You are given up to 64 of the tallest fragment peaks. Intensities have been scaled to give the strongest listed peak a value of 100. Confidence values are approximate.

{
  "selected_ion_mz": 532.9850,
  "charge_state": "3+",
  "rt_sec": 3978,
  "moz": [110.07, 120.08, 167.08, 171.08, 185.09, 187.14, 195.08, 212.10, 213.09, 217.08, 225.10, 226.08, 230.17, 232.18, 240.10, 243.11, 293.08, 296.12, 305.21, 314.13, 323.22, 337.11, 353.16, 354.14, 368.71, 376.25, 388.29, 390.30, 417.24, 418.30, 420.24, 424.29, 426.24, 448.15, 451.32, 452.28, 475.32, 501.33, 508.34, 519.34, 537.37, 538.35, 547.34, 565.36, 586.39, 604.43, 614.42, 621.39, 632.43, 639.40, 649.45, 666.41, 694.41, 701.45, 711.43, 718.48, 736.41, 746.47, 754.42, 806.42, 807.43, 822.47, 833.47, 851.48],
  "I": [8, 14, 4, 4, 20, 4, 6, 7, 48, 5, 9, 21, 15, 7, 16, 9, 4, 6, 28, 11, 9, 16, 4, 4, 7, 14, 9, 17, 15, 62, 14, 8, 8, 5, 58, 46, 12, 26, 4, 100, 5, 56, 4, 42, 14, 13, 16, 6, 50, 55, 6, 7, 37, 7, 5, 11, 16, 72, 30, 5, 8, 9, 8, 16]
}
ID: [TMTpro]-ITINPDTSK[TMTpro] 99%
Molecular formula: C58[13C]14H123N13[15N]4O22
Calculated monoisotopic mass: 1595.9380 Da
Intensity explained: 65%
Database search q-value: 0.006
Organism: Homo sapiens
Precursor neutral mass: 1595.933 Da
Order not fixed by the main ion series: none
Peak labels: 451.32 is y1; 538.35 is y2; 639.40 is y3; 754.42 is y4; 851.48 is y5; 426.24 is y5++; 418.30 is b1; 519.34 is b2; 632.43 is b3; 746.47 is b4; 621.39 is y3-H2O; 736.41 is y4-H2O; 368.71 is y4-H2O++; 833.47 is y5-H2O; 417.24 is y5-H2O++; 501.33 is b2-H2O; 614.42 is b3-H2O; 390.30 is a1; 604.43 is a3; 718.48 is a4; 185.09 is int. PD-CO; 212.10 is int. NP; 213.09 is int. PD; 217.08 is int. DT; 296.12 is int. PDT-H2O; 314.13 is int. PDT; 305.21 is cleaved tag

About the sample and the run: Species sampled: Homo sapiens. Proteins were digested with trypsin. These are HCD spectra acquired on Orbitrap Exploris 480.